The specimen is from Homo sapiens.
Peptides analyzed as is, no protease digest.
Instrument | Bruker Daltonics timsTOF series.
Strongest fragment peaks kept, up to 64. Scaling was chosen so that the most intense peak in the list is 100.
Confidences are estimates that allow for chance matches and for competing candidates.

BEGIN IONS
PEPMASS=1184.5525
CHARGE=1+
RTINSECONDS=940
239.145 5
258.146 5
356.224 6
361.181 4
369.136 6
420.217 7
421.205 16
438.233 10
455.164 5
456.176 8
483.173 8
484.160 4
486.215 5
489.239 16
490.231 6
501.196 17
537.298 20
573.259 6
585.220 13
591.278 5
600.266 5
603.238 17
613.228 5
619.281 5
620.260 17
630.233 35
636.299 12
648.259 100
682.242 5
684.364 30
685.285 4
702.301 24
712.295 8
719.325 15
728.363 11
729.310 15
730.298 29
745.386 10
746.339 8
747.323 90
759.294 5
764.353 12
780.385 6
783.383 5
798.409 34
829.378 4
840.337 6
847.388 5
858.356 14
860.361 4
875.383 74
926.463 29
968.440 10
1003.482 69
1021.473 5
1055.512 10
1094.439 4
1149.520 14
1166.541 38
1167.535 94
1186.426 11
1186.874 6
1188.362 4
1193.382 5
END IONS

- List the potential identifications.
  EEQNFVQKY
Chance of being right: 99%

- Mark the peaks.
  356.224 (int(VQK)), 361.181 (int(NFV)), 420.217 (y3-H2O), 438.233 (y3), 483.173 (b4-H2O), 484.160 (b4-NH3), 489.239 (int(QNFV)), 501.196 (b4), 537.298 (y4), 620.260 (a5), 648.259 (b5), 684.364 (y5), 719.325 (a6), 729.310 (b6-H2O), 730.298 (b6-NH3), 747.323 (b6), 798.409 (y6), 847.388 (a7), 858.356 (b7-NH3), 875.383 (b7), 926.463 (y7), 1003.482 (b8), 1055.512 (y8), 1166.541 (parent-H2O), 1167.535 (parent-NH3)

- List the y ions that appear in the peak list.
  y3, y4, y5, y6, y7 and y8.

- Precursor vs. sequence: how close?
  The computed m/z is 1184.5582; the error is therefore -4.8 ppm.